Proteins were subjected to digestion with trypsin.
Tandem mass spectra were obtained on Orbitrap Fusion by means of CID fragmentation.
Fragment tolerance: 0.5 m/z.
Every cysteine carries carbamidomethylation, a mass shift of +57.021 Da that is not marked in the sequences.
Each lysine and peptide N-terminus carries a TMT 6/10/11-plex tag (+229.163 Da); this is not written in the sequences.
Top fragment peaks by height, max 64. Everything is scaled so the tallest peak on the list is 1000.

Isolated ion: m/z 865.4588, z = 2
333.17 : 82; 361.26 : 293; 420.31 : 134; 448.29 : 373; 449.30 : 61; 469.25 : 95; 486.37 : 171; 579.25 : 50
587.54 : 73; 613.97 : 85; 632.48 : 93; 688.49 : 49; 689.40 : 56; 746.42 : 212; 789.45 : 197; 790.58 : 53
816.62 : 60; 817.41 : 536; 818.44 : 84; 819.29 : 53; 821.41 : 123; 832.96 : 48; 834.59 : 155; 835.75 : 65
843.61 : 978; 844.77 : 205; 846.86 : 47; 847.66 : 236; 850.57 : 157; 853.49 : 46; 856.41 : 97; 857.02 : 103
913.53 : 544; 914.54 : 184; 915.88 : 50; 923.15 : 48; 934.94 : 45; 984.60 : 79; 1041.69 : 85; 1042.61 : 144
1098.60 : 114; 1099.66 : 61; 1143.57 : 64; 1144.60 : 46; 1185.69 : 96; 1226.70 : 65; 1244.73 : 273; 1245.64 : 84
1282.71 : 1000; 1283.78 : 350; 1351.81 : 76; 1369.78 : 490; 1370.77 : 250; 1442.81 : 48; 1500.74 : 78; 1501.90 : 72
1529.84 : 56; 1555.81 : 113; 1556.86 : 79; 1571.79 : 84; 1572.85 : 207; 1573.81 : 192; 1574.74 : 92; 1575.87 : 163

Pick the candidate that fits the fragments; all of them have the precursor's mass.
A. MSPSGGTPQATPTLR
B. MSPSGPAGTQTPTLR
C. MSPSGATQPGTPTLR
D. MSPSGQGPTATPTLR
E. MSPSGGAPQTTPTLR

The answer is E, MSPSGGAPQTTPTLR.

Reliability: 99%
Identified fragments:
- 486.37: y4
- 587.54: y5
- 688.49: y6
- 816.62: y7
- 913.53: y8
- 984.60: y9
- 1041.69: y10
- 1098.60: y11
- 1185.69: y12
- 1282.71: y13
- 1369.78: y14
- 361.26: b1
- 448.29: b2
- 632.48: b4
- 689.40: b5
- 746.42: b6
- 817.41: b7
- 914.54: b8
- 1042.61: b9
- 1143.57: b10
- 1244.73: b11
- 1442.81: b13
- 1555.81: b14
- 469.25: y4-17
- 1351.81: y14-18
- 1226.70: b11-18
- 333.17: a1
- 420.31: a2
- 789.45: a7
- 856.41: p-18(2+)
- 449.30: b2 M+1
- 818.44: b7 M+1
- 1099.66: y11 M+1
- 1144.60: b10 M+1
- 1245.64: b11 M+1
- 1283.78: y13 M+1
- 1370.77: y14 M+1
- 1556.86: b14 M+1